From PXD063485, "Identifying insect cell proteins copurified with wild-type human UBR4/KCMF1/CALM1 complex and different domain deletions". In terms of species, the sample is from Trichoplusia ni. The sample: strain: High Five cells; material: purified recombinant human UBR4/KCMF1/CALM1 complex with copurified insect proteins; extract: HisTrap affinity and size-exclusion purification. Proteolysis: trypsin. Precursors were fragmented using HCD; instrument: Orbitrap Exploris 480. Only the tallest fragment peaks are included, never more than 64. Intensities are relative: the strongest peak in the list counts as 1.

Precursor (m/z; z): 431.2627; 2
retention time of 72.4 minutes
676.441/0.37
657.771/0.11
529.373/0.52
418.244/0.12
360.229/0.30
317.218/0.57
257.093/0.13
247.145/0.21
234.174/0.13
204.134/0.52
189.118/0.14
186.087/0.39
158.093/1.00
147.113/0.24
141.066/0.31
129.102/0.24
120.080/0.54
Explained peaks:
- 147.113: y1 +K
- 204.134: y2 +G
- 317.218: y3 +L
- 529.373: y5 +VL
- 676.441: y6 +F
- 186.087: b2 +NA
- 129.102: y1-H2O
- 158.093: a2
- 247.145: internal FV
- 360.229: internal FVL
- 120.080: imm F
Peptide call: NAFVLLGK
Confidence in the match: 0.99
Next best: -
PTMs: none; Formula: C41H68N10O10; Calculated mass: 860.5120 Da; Error: -1.3 ppm; Explained intensity: 84%; Backbone bonds with an ion: 5 of 7; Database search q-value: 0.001; From protein: DmX-like protein 2 isoform X1 (LOC113503468, A0A7E5WLM7); Order not shown by the fragments: N1-A2, V4-L5